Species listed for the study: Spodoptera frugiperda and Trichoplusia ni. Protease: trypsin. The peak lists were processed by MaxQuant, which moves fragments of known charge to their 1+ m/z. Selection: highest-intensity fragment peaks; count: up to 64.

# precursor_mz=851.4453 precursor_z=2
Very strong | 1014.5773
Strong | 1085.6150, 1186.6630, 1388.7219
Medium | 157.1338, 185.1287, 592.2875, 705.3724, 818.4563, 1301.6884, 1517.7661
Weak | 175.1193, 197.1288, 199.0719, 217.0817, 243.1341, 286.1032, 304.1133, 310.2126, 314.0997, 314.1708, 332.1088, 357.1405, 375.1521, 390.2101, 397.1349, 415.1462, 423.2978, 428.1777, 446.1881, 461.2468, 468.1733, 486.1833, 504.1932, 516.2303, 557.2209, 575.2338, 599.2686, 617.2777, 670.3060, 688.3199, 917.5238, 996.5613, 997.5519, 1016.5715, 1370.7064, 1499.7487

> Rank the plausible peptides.
ALESDTAPVLIMATNR
Estimated confidence: very high

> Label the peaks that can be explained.
1014.5773 = y9, 1085.6150 = y10, 1388.7219 = y13, 1186.6630 = y11, 592.2875 = y5, 1301.6884 = y12, 157.1338 = a2, 185.1287 = b2, 818.4563 = y7, 705.3724 = y6, 1517.7661 = y14, 461.2468 = y4, 997.5519 = y9-NH3, 917.5238 = y8, 314.1708 = b3, 670.3060 = b7-H2O, 310.2126 = internal-PVL, 390.2101 = y3, 599.2686 = b6-H2O, 304.1133 = internal-SDT, 1370.7064 = y13-H2O, 1499.7487 = y14-H2O, 286.1032 = internal-SDT-H2O, 314.0997 = internal-ESD-H2O, 617.2777 = b6, 243.1341 = internal-LE, 688.3199 = b7, 332.1088 = internal-ESD, 423.2978 = internal-PVLI, 199.0719 = internal-ES-H2O, 197.1288 = internal-PV, 996.5613 = y9-H2O, 217.0817 = internal-ES, 175.1193 = y1, 516.2303 = b5, 375.1521 = internal-SDTA

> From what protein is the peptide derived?
RuvB-like helicase (LOC113508933, A0A7E5X5W2, Trichoplusia ni), residues 314 to 329.

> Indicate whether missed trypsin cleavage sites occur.
None present.

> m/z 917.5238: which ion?
That peak, m/z 917.5238, is y8: the last 8 residues (VLIMATNR), charge 1+.

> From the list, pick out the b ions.
b2, b3, b5, b6 and b7.